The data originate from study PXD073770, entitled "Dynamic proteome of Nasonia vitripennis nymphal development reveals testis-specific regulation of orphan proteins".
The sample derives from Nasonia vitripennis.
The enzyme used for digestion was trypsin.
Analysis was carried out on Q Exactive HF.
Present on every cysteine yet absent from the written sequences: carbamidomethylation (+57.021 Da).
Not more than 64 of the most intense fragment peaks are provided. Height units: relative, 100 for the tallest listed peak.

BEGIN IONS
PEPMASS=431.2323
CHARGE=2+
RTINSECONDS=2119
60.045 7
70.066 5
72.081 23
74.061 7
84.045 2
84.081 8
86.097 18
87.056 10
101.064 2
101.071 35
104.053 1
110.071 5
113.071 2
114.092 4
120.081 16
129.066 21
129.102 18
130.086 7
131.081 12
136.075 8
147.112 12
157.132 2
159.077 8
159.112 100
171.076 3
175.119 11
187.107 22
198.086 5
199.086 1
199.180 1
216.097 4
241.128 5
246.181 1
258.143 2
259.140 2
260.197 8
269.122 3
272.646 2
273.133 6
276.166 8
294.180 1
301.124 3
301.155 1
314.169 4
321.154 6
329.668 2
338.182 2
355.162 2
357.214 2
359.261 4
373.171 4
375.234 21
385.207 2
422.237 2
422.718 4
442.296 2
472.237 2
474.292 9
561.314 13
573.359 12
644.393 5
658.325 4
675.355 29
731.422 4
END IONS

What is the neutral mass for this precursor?
The m/z less the proton mass (1.00728), all multiplied by 2, is 860.450 Da.

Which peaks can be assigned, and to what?
175.119: y1 +R; 276.166: y2 +T; 375.234: y3 +V; 561.314: y4 +W; 675.355: y5 +N; 338.182: y5++; 187.107: b2 +SV; 259.140: y2-NH3; 272.646: y4-NH3++; 658.325: y5-NH3; 329.668: y5-NH3++; 60.045: a1; 159.112: a2; 422.718: precursor-NH3++; 72.081: immonium V; 74.061: immonium T; 87.056: immonium N

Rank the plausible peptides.
- SVNWVTR (confident)
Probably mixed in: GASAVDVLK (2+, m/z 430.25): 129.066: b2; 147.112: y1; 216.097: b3; 260.197: y2; 359.261: y3; 474.292: y4; 573.359: y5; 644.393: y6